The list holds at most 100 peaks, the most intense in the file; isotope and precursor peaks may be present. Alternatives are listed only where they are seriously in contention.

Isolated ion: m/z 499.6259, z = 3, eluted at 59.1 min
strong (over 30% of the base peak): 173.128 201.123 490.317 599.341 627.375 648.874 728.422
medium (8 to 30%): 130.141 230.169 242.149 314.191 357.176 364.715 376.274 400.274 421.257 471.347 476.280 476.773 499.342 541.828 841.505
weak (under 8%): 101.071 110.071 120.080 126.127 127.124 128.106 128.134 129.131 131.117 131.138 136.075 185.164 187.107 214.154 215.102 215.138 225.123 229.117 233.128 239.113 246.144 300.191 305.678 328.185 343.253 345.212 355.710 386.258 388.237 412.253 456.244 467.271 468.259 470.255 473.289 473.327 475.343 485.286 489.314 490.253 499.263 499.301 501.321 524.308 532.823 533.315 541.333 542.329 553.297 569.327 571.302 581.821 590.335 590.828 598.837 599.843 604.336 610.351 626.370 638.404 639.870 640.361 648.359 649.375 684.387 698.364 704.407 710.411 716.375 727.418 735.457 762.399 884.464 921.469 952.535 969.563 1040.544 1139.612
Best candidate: SLVDLQLTHNK[+229.1629], high, 99%
Modified residues: a TMT 6/10/11-plex tag on K11; Formula: C63[13C]4H114N17[15N]O20; Error: -0.2 ppm; Intensity explained: 78%; Backbone bonds with an ion: 9 of 10; Protein: Lumican (LUM, A0ABI7X631); Precursor neutral mass: 1495.856 Da; Order not fixed by the main ion series: S1-L2
Peak labels:
101.071 immonium Q
110.071 immonium H
126.127 reporter
127.124 reporter
128.134 reporter
129.131 reporter
130.141 reporter
131.138 reporter
173.128 a2
187.107 internal VD-CO
201.123 b2
214.154 internal LQ-CO
215.102 internal VD
215.138 internal LT
229.117 internal DL
230.169 intact tag
239.113 internal TH
242.149 internal LQ
300.191 b3
305.678 y3-NH3++
314.191 y3++
328.185 internal LVD
355.710 y4-H2O++
357.176 internal DLQ
364.715 y4++
376.274 y1
412.253 y5-H2O++
421.257 y5++
456.244 internal VDLQ
473.289 y2-NH3
476.280 y6-H2O++
476.773 y6-NH3++
485.286 y6++
490.317 y2
532.823 y7-H2O++
533.315 y7-NH3++
541.828 y7++
542.329 y7++ M+1
590.335 y8-H2O++
590.828 y8-NH3++
599.341 y8++
599.843 y8++ M+1
610.351 y3-NH3
627.375 y3
639.870 y9-H2O++
640.361 y9-NH3++
648.874 y9++
649.375 y9++ M+1
710.411 y4-H2O
728.422 y4
841.505 y5
952.535 y6-NH3
969.563 y6

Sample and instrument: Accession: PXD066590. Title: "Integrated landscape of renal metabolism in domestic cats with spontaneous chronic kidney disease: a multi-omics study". The sample is from Felis catus. Conditions of this sample: material: kidney cortex. The proteins underwent trypsin digestion. Source instrument: Orbitrap Fusion Lumos.